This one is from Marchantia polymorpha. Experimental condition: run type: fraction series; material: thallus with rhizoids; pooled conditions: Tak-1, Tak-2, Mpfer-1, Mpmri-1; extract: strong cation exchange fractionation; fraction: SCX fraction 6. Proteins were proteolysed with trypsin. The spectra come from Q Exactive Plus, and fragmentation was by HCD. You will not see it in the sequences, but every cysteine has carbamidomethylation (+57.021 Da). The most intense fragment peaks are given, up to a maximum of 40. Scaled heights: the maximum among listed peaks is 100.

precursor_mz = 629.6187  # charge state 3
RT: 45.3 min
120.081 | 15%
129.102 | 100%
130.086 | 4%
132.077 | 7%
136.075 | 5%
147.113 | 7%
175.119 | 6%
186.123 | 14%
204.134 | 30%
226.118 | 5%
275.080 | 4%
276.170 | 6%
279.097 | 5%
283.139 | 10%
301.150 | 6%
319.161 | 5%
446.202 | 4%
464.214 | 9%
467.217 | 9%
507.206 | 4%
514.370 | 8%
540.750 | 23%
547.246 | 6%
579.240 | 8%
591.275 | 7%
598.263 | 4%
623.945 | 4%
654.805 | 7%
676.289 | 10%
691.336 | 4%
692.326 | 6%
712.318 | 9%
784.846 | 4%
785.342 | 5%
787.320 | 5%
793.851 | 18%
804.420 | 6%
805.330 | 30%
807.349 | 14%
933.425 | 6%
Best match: DGKYDLDFKEENNDGK - 0.99
Chemical formula: C80H119N21O32
Error: +0.7 ppm
Explained intensity: 91%
Backbone bonds with an ion: 13 of 15
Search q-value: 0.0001
Source protein: phosphopyruvate hydratase (AXG93_2839s1230, A0A176VEL9)
Position in protein: 302-317
Matched peaks:
y1-H2O: 129.102
y7: 805.330
y2: 204.134
y9++: 540.750
y13++: 793.851
imm(F): 120.081
b7: 807.349
y2-H2O: 186.123
y6: 676.289
b3-H2O: 283.139
y12++: 712.318
y8++: 467.217
b4: 464.214
b5: 579.240
y11++: 654.805
y1: 147.113
y15+++: 591.275
y5: 547.246
y8: 933.425
b6: 692.326
int(FK): 276.170
b3: 301.150
y7-H2O: 787.320
imm(Y): 136.075
int(YD): 279.097
y13-NH3++: 785.342
y3: 319.161
y10++: 598.263
b4-H2O: 446.202
y1-NH3: 130.086
p-NH3+++: 623.945
int(YDLD): 507.206
b13++: 784.846